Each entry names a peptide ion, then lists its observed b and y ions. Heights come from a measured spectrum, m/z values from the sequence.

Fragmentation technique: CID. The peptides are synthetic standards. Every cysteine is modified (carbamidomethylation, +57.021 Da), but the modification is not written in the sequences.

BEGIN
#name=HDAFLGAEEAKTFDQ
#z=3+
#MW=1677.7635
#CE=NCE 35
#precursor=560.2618
#m/z, intensité %, attribution
262.10, 12.00, y2
324.13, 7.00, b3
356.67, 11.00, b7++
409.17, 3.00, y3
419.70, 3.00, y7++
421.20, 17.00, b8++
471.20, 25.00, b4
484.22, 6.00, y8++
485.72, 27.00, b9++
510.22, 9.00, y4
519.74, 3.00, y9++
521.24, 33.01, b10++
548.25, 15.00, y10++
584.28, 5.00, b5
585.28, 15.00, b11++
635.81, 15.00, b12++
638.31, 22.00, y5
641.30, 6.00, b6
709.35, 60.99, y6
712.34, 15.00, b7
713.85, 6.00, y13++
766.85, 100.00, b14++
838.39, 11.00, y7
841.38, 10.00, b8
967.44, 2.00, y8
970.43, 2.00, b9
1041.46, 3.00, b10
END

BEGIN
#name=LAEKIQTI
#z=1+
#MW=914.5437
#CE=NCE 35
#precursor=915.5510
#m/z, intensité %, attribution
314.17, 7.00, b3
361.21, 5.00, y3
442.27, 37.99, b4
474.29, 2.00, y4
555.35, 91.99, b5
602.39, 15.00, y5
683.41, 71.00, b6
731.43, 16.00, y6
784.46, 100.00, b7
802.47, 8.00, y7
END

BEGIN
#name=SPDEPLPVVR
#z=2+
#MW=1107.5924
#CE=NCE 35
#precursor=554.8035
#m/z, intensité %, attribution
175.12, 1.00, y1
185.09, 4.00, b2
274.19, 1.00, y2
300.12, 11.00, b3
340.73, 8.00, y6++
429.16, 40.99, b4
470.31, 18.99, y4
511.29, 13.00, y9++
526.21, 2.00, b5
583.39, 4.00, y5
639.30, 6.00, b6
680.45, 100.00, y6
809.49, 10.00, y7
835.42, 2.00, b8
924.51, 11.00, y8
934.49, 2.00, b9
END

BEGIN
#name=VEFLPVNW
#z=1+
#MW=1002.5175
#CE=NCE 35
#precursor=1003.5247
#m/z, intensité %, attribution
319.14, 8.00, y2
376.19, 2.00, b3
418.21, 2.00, y3
489.27, 3.00, b4
515.26, 100.00, y4
586.32, 5.00, b5
628.35, 6.00, y5
685.39, 22.00, b6
775.41, 6.00, y6
799.43, 29.00, b7
END

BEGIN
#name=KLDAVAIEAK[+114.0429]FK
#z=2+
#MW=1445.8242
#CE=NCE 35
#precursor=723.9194
#m/z, intensité %, attribution
242.19, 4.00, b2
294.18, 7.00, y2
299.68, 3.00, b6++
356.22, 2.00, b7++
357.21, 17.00, b3
425.25, 4.00, y6++
428.25, 9.00, b4
460.76, 4.00, y7++
510.30, 4.00, y8++
527.32, 32.01, b5
536.32, 15.00, y3
545.82, 2.00, y9++
577.33, 3.00, b10++
598.36, 18.01, b6
603.33, 7.00, y10++
607.36, 35.01, y4
650.87, 6.00, b11++
659.87, 12.00, y11++
711.44, 27.00, b7
736.40, 34.01, y5
840.48, 16.00, b8
849.48, 45.00, y6
911.52, 12.00, b9
920.52, 100.00, y7
1019.59, 30.00, y8
1090.63, 24.00, y9
1153.66, 13.00, b10
1205.65, 34.01, y10
1300.73, 9.00, b11
1318.74, 16.00, y11
END

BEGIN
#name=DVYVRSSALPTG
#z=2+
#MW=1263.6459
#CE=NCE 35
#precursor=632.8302
#m/z, intensité %, attribution
274.14, 40.99, y3
378.17, 3.00, b3
387.22, 11.00, y4
458.26, 2.00, y5
477.23, 2.00, b4
496.26, 2.00, b9++
525.78, 10.00, y10++
544.79, 5.00, b10++
545.29, 4.00, y6
595.31, 8.00, b11++
720.37, 1.00, b6
788.43, 5.00, y8
807.40, 4.00, b7
878.44, 18.99, b8
887.49, 4.00, y9
991.52, 100.00, b9
1050.56, 3.00, y10
END

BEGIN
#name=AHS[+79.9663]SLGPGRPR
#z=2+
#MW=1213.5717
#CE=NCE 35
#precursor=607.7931
#m/z, intensité %, attribution
175.12, 4.00, y1
209.10, 42.99, b2
272.17, 40.99, y2
288.61, 2.00, b5++
291.68, 3.00, y5++
317.12, 2.00, b6++
320.19, 6.00, y6++
365.65, 10.00, b7++
376.10, 15.00, b3
376.73, 5.00, y7++
394.16, 1.00, b8++
420.25, 68.02, y8++
428.27, 15.00, y3
463.13, 13.00, b4
472.21, 22.00, b9++
485.29, 7.00, y4
503.75, 100.00, y9++
520.74, 6.00, b10++
572.27, 29.00, y10++
576.22, 46.00, b5
582.35, 91.99, y5
633.24, 24.00, b6
639.37, 62.01, y6
730.29, 4.00, b7
752.45, 15.00, y7
787.31, 10.00, b8
839.48, 56.98, y8
943.41, 37.99, b9
1006.48, 40.99, y9
1040.47, 4.00, b10
END

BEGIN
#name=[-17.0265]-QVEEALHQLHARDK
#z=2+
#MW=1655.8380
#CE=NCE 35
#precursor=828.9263
#m/z, intensité %, attribution
340.15, 3.00, b3
418.24, 4.00, y3
469.19, 12.00, b4
489.28, 11.00, y4
502.77, 9.00, y8++
516.26, 1.00, b9++
540.23, 18.99, b5
559.31, 5.00, y9++
584.79, 1.00, b10++
594.83, 15.00, y10++
626.34, 27.00, y5
653.31, 5.00, b6
659.35, 8.00, y11++
698.36, 23.00, b12++
723.88, 3.00, y12++
739.42, 36.01, y6
755.87, 100.00, b13++
773.41, 2.00, y13++
790.37, 18.99, b7
867.48, 28.00, y7
918.43, 28.00, b8
1004.54, 37.99, y8
1031.52, 24.00, b9
1117.62, 8.00, y9
1168.57, 16.00, b10
1188.66, 3.00, y10
1239.61, 7.00, b11
1395.71, 2.00, b12
1510.74, 2.00, b13
END

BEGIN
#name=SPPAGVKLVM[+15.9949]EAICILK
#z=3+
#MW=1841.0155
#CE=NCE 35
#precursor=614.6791
#m/z, intensité %, attribution
185.09, 2.00, b2
353.18, 1.00, b4
745.43, 8.00, y13++
780.95, 7.00, y14++
829.47, 100.00, y15++
END

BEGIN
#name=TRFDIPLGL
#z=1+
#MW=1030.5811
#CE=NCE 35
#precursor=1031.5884
#m/z, intensité %, attribution
399.26, 6.00, y4
405.22, 1.00, b3
512.34, 2.00, y5
520.25, 100.00, b4
633.34, 52.00, b5
730.39, 1.00, b6
843.47, 5.00, b7
900.49, 16.00, b8
930.54, 2.00, y8
END

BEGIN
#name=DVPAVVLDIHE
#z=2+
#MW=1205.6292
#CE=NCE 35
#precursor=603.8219
#m/z, intensité %, attribution
215.10, 1.00, b2
285.12, 1.00, y2
383.19, 1.00, b4
398.20, 2.00, y3
482.26, 7.00, b5
496.77, 100.00, y9++
513.23, 7.00, y4
530.30, 3.00, b10++
546.31, 4.00, y10++
581.33, 9.00, b6
626.31, 5.00, y5
694.41, 6.00, b7
725.38, 8.00, y6
824.45, 2.00, y7
922.52, 2.00, b9
992.54, 8.00, y9
1059.58, 1.00, b10
END

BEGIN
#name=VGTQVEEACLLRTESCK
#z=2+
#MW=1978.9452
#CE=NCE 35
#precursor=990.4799
#m/z, intensité %, attribution
307.14, 8.00, y2
386.20, 13.00, b4
394.18, 37.99, y3
485.27, 8.00, b5
523.22, 8.00, y4
583.79, 1.00, y9++
614.31, 8.00, b6
619.30, 3.00, y10++
624.27, 34.01, y5
678.85, 3.00, b12++
683.83, 9.00, y11++
729.37, 4.00, b13++
743.36, 7.00, b7
748.35, 9.00, y12++
780.37, 83.98, y6
793.90, 5.00, b14++
797.88, 21.00, y13++
814.39, 5.00, b8
837.41, 9.00, b15++
861.91, 13.00, y14++
893.45, 39.99, y7
912.43, 52.00, y15++
917.43, 13.00, b16++
940.95, 20.00, y16++
974.42, 8.00, b9
1006.53, 28.00, y8
1087.51, 5.00, b10
1166.57, 75.00, y9
1200.59, 16.00, b11
1237.60, 100.00, y10
1356.69, 48.00, b12
1366.65, 60.99, y11
1457.74, 13.00, b13
1495.69, 77.00, y12
1586.78, 74.02, b14
1594.76, 27.00, y13
1673.82, 16.00, b15
1833.85, 8.00, b16
END

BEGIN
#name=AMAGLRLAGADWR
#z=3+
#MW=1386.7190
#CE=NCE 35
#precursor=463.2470
#m/z, intensité %, attribution
175.12, 7.00, y1
203.08, 8.00, b2
274.12, 2.00, b3
361.20, 6.00, y2
392.73, 5.00, b8++
472.76, 2.00, y8++
514.27, 4.00, b11++
529.30, 2.00, y9++
557.81, 10.00, y10++
593.33, 100.00, y11++
604.28, 6.00, y5
658.85, 2.00, y12++
END